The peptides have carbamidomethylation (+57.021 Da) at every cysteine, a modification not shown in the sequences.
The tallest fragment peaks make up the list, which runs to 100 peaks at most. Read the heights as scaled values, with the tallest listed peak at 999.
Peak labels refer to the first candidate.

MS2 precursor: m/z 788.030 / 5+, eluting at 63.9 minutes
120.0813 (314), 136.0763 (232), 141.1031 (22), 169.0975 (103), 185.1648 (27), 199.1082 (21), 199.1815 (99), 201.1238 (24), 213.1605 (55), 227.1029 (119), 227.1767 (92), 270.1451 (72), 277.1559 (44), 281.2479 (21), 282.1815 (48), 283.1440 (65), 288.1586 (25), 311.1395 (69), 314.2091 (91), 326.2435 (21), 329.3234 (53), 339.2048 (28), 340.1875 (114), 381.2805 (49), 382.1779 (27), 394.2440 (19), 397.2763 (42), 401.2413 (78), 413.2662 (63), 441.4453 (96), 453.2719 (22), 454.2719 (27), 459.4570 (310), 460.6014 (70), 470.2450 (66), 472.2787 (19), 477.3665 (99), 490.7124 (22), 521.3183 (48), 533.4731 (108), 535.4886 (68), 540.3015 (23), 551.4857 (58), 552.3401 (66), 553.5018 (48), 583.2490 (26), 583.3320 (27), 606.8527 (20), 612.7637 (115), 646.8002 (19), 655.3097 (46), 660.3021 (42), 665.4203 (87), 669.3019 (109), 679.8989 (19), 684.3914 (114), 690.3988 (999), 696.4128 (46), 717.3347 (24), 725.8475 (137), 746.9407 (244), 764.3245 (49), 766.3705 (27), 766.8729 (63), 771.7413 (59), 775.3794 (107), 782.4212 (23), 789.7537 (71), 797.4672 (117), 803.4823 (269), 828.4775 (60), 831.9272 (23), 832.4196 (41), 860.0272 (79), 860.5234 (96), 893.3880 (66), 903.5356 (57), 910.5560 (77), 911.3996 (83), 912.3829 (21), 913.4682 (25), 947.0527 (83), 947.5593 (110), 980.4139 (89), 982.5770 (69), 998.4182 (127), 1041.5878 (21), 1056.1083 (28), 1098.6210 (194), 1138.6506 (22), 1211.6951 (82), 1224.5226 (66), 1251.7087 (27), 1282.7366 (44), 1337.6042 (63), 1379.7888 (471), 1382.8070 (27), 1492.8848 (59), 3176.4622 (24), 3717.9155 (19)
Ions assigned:
521.32,y4
684.39,y5 +Y
797.47,y6 +I
910.56,y7 +I
1041.59,y8 +M
1098.62,y9 +G
1211.70,y10 +I
1282.74,y11 +A
1379.79,y12 +P
690.40,y12^2
460.60,y12^3
1492.88,y13 +I
746.94,y13^2
803.48,y14^2 +I
860.03,y15^2 +L
903.54,y16^2 +S
947.05,y17^2 +S
982.58,y18^2 +A
1056.11,y19^2 +F
764.32,b6
911.40,b7 +F
998.42,b8 +S
1224.52,b10 +PE
612.76,b10^2
1337.60,b11 +L
669.30,b11^2
725.85,b12^2 +L
775.38,b13^2 +V
831.93,b14^2 +L
913.47,b15^2 +Y
583.25,b5-18
893.39,b7-18
980.41,b8-18
490.71,b8-18^2
660.30,b11-18^2
717.33,b12-17^2
766.37,b13-18^2
766.87,b13-17^2
141.10,internal PA-28
169.10,internal PA
185.16,internal LV-28
199.11,internal PE-28
199.18,internal LL-28
201.12,internal SL
213.16,internal LV
227.10,internal PE
227.18,internal LL
270.15,internal SSL-18
277.16,internal LY
282.18,internal IPA
283.14,internal YF-28
288.16,internal SSL
311.14,internal YF
314.21,internal SLI
326.24,internal LLV
339.20,internal PAIG
340.19,internal PEL
382.18,internal YFA
401.24,internal SSLI
453.27,internal PELL
470.25,internal PAIGM
552.34,internal PELLV
583.33,internal PAIGMI
665.42,internal PELLVL
120.08,F immonium
136.08,Y immonium
860.52,y15^2 isotope
947.56,y17^2 isotope
Likeliest peptide: ENNKDYFSPELLVLYFASSLIIPAIGMIIYFARK
Match probability: 99%
Modified residues: none
Elemental formula: C188H287N41O49S
Calculated mass: 3935.0947 Da
Intensity explained: 80%
Source protein: Vascular cell adhesion protein 1 (VCAM1, P19320)
Protein's organism: Homo sapiens

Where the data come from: Sampled organism(s): Homo sapiens. Digestion protease: trypsin. Dissociation method: HCD.